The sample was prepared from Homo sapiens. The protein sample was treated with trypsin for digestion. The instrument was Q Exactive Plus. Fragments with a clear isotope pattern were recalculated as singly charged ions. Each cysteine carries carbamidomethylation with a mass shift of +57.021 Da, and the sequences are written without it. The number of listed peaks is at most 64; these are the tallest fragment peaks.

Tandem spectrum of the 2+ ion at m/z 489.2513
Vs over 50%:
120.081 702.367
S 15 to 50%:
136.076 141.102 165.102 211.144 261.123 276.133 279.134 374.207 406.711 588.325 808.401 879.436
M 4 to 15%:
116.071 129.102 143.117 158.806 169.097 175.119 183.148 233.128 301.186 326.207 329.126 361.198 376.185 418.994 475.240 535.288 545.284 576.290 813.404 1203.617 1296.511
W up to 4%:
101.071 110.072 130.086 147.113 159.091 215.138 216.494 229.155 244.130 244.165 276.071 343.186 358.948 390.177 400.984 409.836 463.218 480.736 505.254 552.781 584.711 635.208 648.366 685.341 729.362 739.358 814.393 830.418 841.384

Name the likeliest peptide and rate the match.
1. FQNLNWR (0.99)

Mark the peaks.
ion	m/z
Q immonium	101.071
F immonium	120.081
W immonium	159.091
y1	175.119
b2	276.133
y2-H2O	343.186
y2	361.198
b3	390.177
y3	475.240
p-NH3^2	480.736
y4	588.325
y5-NH3	685.341
y5	702.367
y6-NH3	813.404
y6	830.418

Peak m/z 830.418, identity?
That's y6 at m/z 830.418, in other words the last 6 residues (QNLNWR), charge 1+.

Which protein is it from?
Opioid growth factor receptor (OGFR, Q9NZT2), residues 200 to 206.